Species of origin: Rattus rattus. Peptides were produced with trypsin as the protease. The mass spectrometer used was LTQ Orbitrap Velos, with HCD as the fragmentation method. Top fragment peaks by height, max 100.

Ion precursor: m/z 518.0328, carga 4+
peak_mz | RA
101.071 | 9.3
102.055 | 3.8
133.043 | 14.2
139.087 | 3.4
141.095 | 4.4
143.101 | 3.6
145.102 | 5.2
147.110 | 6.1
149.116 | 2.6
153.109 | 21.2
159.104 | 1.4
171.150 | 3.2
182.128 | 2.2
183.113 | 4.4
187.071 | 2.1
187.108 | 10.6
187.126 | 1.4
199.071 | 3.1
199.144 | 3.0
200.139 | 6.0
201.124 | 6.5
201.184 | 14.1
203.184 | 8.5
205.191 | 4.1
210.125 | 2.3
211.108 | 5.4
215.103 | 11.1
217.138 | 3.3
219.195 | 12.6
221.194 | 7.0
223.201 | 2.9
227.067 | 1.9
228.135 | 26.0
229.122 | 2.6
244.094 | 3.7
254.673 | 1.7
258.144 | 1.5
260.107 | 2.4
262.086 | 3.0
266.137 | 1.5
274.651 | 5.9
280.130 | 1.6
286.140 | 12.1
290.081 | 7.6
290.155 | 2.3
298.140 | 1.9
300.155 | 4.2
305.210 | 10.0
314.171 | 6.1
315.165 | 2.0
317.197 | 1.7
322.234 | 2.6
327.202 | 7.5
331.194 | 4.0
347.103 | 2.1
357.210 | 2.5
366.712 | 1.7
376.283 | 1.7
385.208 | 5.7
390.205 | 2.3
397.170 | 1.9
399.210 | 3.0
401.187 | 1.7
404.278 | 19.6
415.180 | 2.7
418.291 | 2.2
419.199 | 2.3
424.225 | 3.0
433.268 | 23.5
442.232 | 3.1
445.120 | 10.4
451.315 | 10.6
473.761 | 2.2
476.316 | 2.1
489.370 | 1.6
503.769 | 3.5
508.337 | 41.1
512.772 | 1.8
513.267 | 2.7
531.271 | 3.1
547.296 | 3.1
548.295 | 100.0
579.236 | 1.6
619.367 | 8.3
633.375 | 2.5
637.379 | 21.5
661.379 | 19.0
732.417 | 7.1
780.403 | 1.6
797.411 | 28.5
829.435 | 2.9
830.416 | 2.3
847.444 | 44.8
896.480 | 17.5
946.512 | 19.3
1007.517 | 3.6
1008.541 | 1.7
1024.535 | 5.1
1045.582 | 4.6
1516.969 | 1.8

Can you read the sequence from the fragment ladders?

The precursor has m/z 518.0328 and charge 4+, which gives a neutral mass of 2068.102 Da.

y ions: C-terminus first, starting mass water plus a proton (19.018):
y1 451.315: +432.297 = K(+304.21)
y2 508.337: +57.022 = G
y3 637.379: +129.042 = E
y4 797.411: +160.032 = C(+57.02)
y5 896.480: +99.069 = V
y6 1024.535: +128.055 = Q
The gap from the last y ion to the whole peptide (MH+) is 1044.57, which corresponds to residues left unassigned

b series, N-terminal residue first, counted from a proton (1.007):
b1 433.268: +432.261 = Q with the terminal +304.21
b2 548.295: +115.027 = D
b3 661.379: +113.084 = L/I
b4 732.417: +71.038 = A
b5 847.444: +115.027 = D
b6 946.512: +99.068 = V
b7 1045.582: +99.070 = V

The matched peptide reads (+304.21)-QDLADVVQVC(+57.02)EGK(+304.21) and has a calculated mass of 2068.108 Da. The ladders do not distinguish L from I.

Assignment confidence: firm, 99%
Peaks accounted for:
- 548.295: b2
- 847.444: b5
- 508.337: y2
- 797.411: y4
- 228.135: int(VQ)
- 433.268: b1
- 637.379: y3
- 946.512: b6
- 661.379: b3
- 896.480: y5
- 133.043: Imm-C(cam)
- 286.140: int(ADV)
- 215.103: int(DV)
- 187.108: int(DV-CO)
- 451.315: y1
- 305.210: cleaved tag
- 101.071: Imm-Q
- 619.367: y3-H2O
- 290.081: int(C(+57.02)E)
- 327.202: int(VVQ)
- 732.417: b4
- 314.171: int(DVV)
- 200.139: int(VQ-CO)
- 385.208: int(ADVV)
- 1024.535: y6
- 1045.582: b7
- 300.155: int(DLA)
- 102.055: Imm-E
- 1007.517: y6-NH3
- 503.769: y6-H2O 2+
- 171.150: int(VV-CO)
- 531.271: b2-NH3
- 442.232: int(DVVQ)
- 262.086: int(C(+57.02)E-CO)
- 199.144: int(VV)
- 399.210: y4 2+
- 829.435: b5-H2O
- 415.180: int(DLAD)
- 260.107: int(VC(+57.02))
- 830.416: b5-NH3
- 390.205: y4-H2O 2+
- 187.071: int(AD)
- 347.103: int(C(+57.02)EG)
- 512.772: y6 2+
- 254.673: y2 2+